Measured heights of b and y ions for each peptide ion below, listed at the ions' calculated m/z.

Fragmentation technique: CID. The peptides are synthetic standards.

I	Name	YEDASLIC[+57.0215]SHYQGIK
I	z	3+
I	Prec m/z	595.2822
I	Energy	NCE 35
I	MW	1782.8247
peak_mz,int,ion
293.113,8,b2
408.140,3,b3
496.735,2,y8^2
553.277,5,y9^2
609.819,4,y10^2
653.335,12,y11^2
688.853,10,y12^2
746.367,100,y13^2
810.888,13,y14^2
992.462,2,y8
END

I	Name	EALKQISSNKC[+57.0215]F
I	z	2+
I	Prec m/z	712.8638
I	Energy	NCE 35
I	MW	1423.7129
peak_mz,int,ion
314.171,19,b3
326.117,35,y2
371.663,3,y6^2
385.724,1,b7^2
429.240,1,b8^2
442.266,8,b4
454.212,12,y3
486.261,5,b9^2
492.234,2,y8^2
550.309,3,b10^2
556.282,19,y9^2
568.255,12,y4
570.325,28,b5
612.824,21,y10^2
630.324,46,b11^2
648.342,100,y11^2
655.287,35,y5
683.409,43,b6
742.319,62,y6
770.441,10,b7
855.403,33,y7
857.473,6,b8
971.516,13,b9
983.461,30,y8
1099.611,52,b10
1111.556,18,y9
1224.641,2,y10
END

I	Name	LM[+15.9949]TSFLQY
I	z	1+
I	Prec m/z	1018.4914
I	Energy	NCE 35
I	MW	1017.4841
peak_mz,int,ion
310.140,3,y2
362.174,5,b3
423.224,4,y3
449.206,9,b4
570.292,7,y4
596.275,22,b5
657.324,5,y5
709.359,42,b6
758.372,24,y6
837.417,100,b7
905.407,3,y7
END

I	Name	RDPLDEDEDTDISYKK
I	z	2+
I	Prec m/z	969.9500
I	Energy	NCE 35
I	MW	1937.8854
peak_mz,int,ion
272.135,6,b2
275.208,2,y2
438.271,6,y3
482.272,7,b4
525.303,21,y4
543.223,2,b9^2
593.747,2,b10^2
597.299,100,b5
607.283,1,y10^2
638.387,54,y5
651.260,6,b11^2
726.342,17,b6
751.318,4,b13^2
753.414,4,y6
832.850,2,b14^2
834.386,2,y14^2
841.369,60,b7
854.462,49,y7
891.899,3,y15^2
896.897,10,b15^2
1085.438,69,b9
1098.531,33,y9
1186.486,5,b10
1213.558,6,y10
1301.513,82,b11
1342.601,45,y11
1414.597,34,b12
1457.628,4,y12
1501.629,16,b13
1664.692,27,b14
1667.765,39,y14
1792.787,8,b15
END

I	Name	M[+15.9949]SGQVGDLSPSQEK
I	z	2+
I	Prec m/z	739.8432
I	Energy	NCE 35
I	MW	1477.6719
peak_mz,int,ion
235.075,4,b2
276.155,2,y2
292.096,1,b3
404.214,2,y3
420.155,13,b4
491.246,6,y4
519.223,27,b5
576.245,3,b6
588.299,74,y5
622.810,3,y12^2
675.331,55,y6
691.272,12,b7
788.415,22,y7
804.356,17,b8
891.388,29,b9
903.442,12,y8
960.463,100,y9
1059.532,37,y10
1075.472,2,b11
1187.590,5,y11
1203.531,5,b12
1244.612,9,y12
1331.644,1,y13
1332.574,5,b13
END

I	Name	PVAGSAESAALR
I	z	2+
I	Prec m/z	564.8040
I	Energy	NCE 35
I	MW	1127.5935
peak_mz,int,ion
197.128,14,b2
268.166,9,b3
288.203,2,y2
325.187,3,b4
359.240,4,y3
412.219,5,b5
430.277,4,y4
466.743,3,y10^2
483.256,3,b6
516.278,2,y11^2
517.309,11,y5
612.299,5,b7
646.352,12,y6
699.331,2,b8
717.389,17,y7
770.368,1,b9
804.421,13,y8
841.405,2,b10
861.442,32,y9
932.480,100,y10
954.489,3,b11
1031.548,6,y11
END

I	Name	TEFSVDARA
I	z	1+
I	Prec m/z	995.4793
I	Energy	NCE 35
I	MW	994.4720
peak_mz,int,ion
317.193,79,y3
378.166,2,b3
432.220,6,y4
465.198,4,b4
564.266,2,b5
618.321,6,y6
750.330,2,b7
765.389,100,y7
894.432,3,y8
906.432,32,b8
END

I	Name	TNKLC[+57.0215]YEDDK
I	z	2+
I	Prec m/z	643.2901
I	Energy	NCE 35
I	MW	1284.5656
peak_mz,int,ion
216.098,6,b2
262.140,47,y2
309.157,4,b5^2
344.193,12,b3
377.167,16,y3
457.277,33,b4
506.209,10,y4
535.745,67,y8^2
570.237,2,b9^2
592.766,15,y9^2
617.308,30,b5
669.273,23,y5
780.371,10,b6
829.303,79,y6
909.413,13,b7
942.387,100,y7
1024.440,74,b8
1070.482,24,y8
1139.467,19,b9
END

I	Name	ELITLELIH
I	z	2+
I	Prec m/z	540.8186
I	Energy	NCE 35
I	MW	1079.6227
peak_mz,int,ion
156.077,3,y1
243.134,19,b2
269.161,11,y2
356.218,16,b3
363.213,4,y6^2
382.245,42,y3
419.755,29,y7^2
457.266,7,b4
476.297,5,y8^2
511.287,99,y4
570.350,8,b5
624.372,58,y5
699.392,2,b6
725.419,100,y6
812.476,3,b7
838.503,29,y7
925.560,2,b8
951.587,1,y8
END